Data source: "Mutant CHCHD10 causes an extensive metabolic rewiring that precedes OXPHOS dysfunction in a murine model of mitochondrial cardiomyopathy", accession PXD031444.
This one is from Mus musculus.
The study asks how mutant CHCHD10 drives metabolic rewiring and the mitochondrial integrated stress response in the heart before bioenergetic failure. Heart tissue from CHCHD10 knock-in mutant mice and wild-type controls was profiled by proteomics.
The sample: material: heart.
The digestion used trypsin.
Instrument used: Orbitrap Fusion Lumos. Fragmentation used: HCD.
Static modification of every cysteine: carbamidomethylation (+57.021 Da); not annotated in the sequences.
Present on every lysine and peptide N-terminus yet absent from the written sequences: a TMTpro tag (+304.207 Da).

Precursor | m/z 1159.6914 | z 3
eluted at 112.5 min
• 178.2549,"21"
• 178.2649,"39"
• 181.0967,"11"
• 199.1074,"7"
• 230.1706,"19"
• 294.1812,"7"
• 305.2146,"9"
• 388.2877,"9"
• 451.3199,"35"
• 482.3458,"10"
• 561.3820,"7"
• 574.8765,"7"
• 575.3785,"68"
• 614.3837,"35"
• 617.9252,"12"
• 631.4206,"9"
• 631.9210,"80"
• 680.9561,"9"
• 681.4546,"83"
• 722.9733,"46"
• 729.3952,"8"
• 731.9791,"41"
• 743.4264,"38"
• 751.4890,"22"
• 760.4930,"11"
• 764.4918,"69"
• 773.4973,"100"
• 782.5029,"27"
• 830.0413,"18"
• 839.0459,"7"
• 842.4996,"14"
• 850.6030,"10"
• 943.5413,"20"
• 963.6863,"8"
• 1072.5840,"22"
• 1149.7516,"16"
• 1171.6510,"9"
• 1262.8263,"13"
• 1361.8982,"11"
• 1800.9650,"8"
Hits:
1. LKLGEIVTTIPTIGFNVETVEYK	0.99
Mods: only the fixed ones
Chemical formula: C143[13C]21H269N29[15N]6O45
Calculated mass: 3476.0363 Da
Precursor error: +4.6 ppm
Explained intensity: 75%
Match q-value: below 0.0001
Order taken from the database: L1-K2, G4-E5, P11-N16
Assigned peaks:
181.0967 → internal PT-H2O
199.1074 → internal PT
305.2146 → cleaved tag
451.3199 → y1
482.3458 → b3²⁺
575.3785 → b5²⁺
614.3837 → y2
631.9210 → b6²⁺
681.4546 → b7²⁺
722.9733 → b8-H2O²⁺
731.9791 → b8²⁺
743.4264 → y3
773.4973 → b9-H2O²⁺
782.5029 → b9²⁺
830.0413 → b10-H2O²⁺
839.0459 → b10²⁺
842.4996 → y4
850.6030 → b2
943.5413 → y5
963.6863 → b3
1072.5840 → y6
1149.7516 → b5
1171.6510 → y7
1262.8263 → b6
1361.8982 → b7
1800.9650 → y13